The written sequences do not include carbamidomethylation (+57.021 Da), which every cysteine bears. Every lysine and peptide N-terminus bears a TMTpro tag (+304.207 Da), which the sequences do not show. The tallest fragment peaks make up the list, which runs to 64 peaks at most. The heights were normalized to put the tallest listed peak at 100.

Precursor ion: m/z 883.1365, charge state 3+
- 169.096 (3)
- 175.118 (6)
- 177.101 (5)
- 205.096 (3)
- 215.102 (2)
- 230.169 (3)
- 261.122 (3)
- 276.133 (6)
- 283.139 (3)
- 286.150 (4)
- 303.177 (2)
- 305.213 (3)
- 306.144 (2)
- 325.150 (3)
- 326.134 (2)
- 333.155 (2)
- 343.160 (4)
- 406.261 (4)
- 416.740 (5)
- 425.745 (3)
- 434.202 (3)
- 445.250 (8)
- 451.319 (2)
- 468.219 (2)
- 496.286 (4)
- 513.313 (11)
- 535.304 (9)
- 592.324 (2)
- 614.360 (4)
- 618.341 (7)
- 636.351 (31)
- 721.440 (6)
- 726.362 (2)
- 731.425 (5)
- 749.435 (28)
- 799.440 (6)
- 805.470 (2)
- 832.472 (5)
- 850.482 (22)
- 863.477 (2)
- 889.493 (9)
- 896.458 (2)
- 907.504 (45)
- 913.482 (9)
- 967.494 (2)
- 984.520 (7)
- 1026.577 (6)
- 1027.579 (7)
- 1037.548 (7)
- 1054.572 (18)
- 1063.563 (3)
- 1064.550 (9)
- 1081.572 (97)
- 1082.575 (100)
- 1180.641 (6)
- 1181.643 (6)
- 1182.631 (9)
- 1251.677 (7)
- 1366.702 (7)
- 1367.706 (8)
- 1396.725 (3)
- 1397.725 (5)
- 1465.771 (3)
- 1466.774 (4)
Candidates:
* TETITGFQVDAVPANGQTPIQR (0.99)
Modified residues: only the fixed ones | Formula: C109[13C]7H188N30[15N]2O38 | Monoisotopic mass: 2646.3938 Da | Share of listed intensity explained: 92% | Bond coverage: 19 of 21 | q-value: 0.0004 | Protein's organism: Homo sapiens | Precursor neutral mass: 2646.388 Da | Order not fixed by the main ion series: G16-Q17, P19-I20
Annotated peaks: int(PA) = 169.096 | y1+ = 175.118 | int(GF-CO) = 177.101 | int(GF) = 205.096 | int(VD) = 215.102 | int(FQ) = 276.133 | int(PAN) = 283.139 | y2-NH3+ = 286.150 | y2+ = 303.177 | cleaved tag = 305.213 | int(TGF) = 306.144 | int(GFQ) = 333.155 | int(QVD) = 343.160 | b1+ = 406.261 | int(TGFQ) = 434.202 | int(PANGQ) = 468.219 | y4-NH3+ = 496.286 | y4+ = 513.313 | b2+ = 535.304 | y5+ = 614.360 | b3-H2O+ = 618.341 | b3+ = 636.351 | a4+ = 721.440 | b4-H2O+ = 731.425 | b4+ = 749.435 | y7+ = 799.440 | b5-H2O+ = 832.472 | b5+ = 850.482 | b6-H2O+ = 889.493 | y8-NH3+ = 896.458 | b6+ = 907.504 | y8+ = 913.482 | y9-NH3+ = 967.494 | y9+ = 984.520 | a7+ = 1026.577 | a7+ isotope = 1027.579 | b7+ = 1054.572 | y10-H2O+ = 1063.563 | y10-NH3+ = 1064.550 | y10+ = 1081.572 | y10+ isotope = 1082.575 | y11+ = 1180.641 | y11+ isotope = 1181.643 | b8+ = 1182.631 | y12+ = 1251.677 | y13+ = 1366.702 | y13+ isotope = 1367.706 | b10+ = 1396.725 | b10+ isotope = 1397.725 | y14+ = 1465.771 | y14+ isotope = 1466.774

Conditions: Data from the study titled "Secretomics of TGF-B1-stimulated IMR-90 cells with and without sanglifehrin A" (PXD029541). Sample origin: Homo sapiens. Sample conditions: strain: IMR-90; material: lung fibroblast culture supernatant (secretome); method: TMT multiplexed, Orbitrap Fusion Lumos; extract: tryptic peptides. Peptides were produced with trypsin as the protease.